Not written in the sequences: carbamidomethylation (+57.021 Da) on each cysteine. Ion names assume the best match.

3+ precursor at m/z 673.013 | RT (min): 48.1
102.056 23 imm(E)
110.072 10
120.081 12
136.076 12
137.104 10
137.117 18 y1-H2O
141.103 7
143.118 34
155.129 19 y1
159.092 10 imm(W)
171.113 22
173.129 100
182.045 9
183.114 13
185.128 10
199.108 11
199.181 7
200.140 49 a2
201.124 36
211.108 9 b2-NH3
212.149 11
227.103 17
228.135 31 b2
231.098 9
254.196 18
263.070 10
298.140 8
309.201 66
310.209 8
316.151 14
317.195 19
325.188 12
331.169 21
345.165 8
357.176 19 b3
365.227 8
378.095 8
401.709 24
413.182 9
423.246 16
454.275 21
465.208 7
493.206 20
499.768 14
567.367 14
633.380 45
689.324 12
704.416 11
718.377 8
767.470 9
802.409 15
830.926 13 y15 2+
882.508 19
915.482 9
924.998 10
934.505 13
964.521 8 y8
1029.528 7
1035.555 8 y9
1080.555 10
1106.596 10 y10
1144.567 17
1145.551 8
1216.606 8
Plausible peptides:
1) NLEPEWAAAASEVK(+8.01)EQTK(+8.01) - 80%
Neutral mass: 2016.017 Da

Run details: Peptides were generated by digestion with trypsin. For these measurements the instrument was Q Exactive and fragmentation was done by HCD.